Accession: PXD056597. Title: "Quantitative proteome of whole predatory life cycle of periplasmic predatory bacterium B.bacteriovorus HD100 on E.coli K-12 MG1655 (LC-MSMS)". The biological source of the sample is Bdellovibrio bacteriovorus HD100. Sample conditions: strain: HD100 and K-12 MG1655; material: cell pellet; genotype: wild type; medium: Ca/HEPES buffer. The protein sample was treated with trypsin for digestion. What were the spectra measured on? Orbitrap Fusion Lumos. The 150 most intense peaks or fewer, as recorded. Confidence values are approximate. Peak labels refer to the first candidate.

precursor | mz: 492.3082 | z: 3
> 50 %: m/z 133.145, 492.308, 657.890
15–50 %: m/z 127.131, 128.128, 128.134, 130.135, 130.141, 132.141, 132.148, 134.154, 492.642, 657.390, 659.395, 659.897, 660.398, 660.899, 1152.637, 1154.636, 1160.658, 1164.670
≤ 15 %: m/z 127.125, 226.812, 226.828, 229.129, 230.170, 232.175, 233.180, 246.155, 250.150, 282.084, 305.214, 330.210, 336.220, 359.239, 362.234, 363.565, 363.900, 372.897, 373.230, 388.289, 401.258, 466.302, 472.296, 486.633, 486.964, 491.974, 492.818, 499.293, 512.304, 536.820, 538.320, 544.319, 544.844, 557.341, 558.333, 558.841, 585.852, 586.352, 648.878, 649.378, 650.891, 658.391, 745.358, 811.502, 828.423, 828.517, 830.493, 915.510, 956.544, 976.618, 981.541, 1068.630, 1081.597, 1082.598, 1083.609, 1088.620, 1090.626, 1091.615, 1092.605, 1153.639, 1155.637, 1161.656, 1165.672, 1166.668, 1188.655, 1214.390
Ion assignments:
127.125,tag reporter
127.131,tag reporter
128.128,tag reporter
128.134,tag reporter
130.135,tag reporter
130.141,tag reporter
132.141,tag reporter
132.148,tag reporter
133.145,tag reporter
134.154,tag reporter
229.129,y2-NH3
246.155,y2
250.150,b2^2
305.214,cleaved tag
359.239,y3
362.234,b1
466.302,b3^2
486.633,precursor-NH3^3
486.964,precursor-NH3^3 M+1
492.308,precursor^3
492.642,precursor^3 M+1
499.293,b2
544.319,y5
557.341,y7^2
558.841,b5^2
976.618,y6
Top candidate: [TMTpro]-GHK[TMTpro]GQLAR
Confidence: fairly high, 90%
Modifications: a TMTpro tag on the N-terminus and a TMTpro tag on K3 | Mass error: +0.2 ppm | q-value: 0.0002 | Protein match: Large ribosomal subunit protein uL15 (rplO, Q6MJ31) | Organism: Bdellovibrio bacteriovorus | Neutral mass: 1473.903 Da | Order taken from the database: G4-Q5, A7-R8